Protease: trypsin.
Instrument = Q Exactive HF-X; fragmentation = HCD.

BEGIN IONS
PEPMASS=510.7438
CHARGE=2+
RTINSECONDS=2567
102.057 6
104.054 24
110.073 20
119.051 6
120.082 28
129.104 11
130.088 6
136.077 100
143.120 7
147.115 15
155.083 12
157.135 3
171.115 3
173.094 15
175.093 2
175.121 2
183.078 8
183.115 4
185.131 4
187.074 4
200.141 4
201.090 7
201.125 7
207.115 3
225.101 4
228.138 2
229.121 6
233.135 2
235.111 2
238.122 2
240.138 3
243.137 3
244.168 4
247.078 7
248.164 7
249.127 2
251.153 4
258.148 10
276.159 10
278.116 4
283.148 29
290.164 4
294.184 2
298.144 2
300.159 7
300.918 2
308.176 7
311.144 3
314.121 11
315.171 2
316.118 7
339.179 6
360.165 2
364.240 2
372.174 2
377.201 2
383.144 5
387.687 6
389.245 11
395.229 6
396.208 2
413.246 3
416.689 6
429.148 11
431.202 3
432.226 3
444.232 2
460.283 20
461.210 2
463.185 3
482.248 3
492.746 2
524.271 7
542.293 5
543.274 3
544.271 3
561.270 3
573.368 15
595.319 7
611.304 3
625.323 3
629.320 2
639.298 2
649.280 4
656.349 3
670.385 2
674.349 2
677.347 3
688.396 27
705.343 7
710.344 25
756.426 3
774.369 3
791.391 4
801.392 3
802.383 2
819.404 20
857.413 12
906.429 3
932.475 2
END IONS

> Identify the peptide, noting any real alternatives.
{"YFDAEFTK": "99%"}

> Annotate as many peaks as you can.
102.057 [immonium E], 120.082 [immonium F], 129.104 [y1-H2O], 130.088 [y1-NH3], 136.077 [immonium Y], 147.115 [y1], 248.164 [y2], 283.148 [a2], 311.144 [b2], 316.118 [internal DAE], 395.229 [y3], 463.185 [internal FDAE], 524.271 [y4], 595.319 [y5], 710.344 [y6], 857.413 [y7]
Likely also present: EAMDLALEK, charge 2, m/z 510.26; its peaks: 201.090 [b2], 276.159 [y2], 389.245 [y3], 460.283 [y4], 573.368 [y5], 688.396 [y6]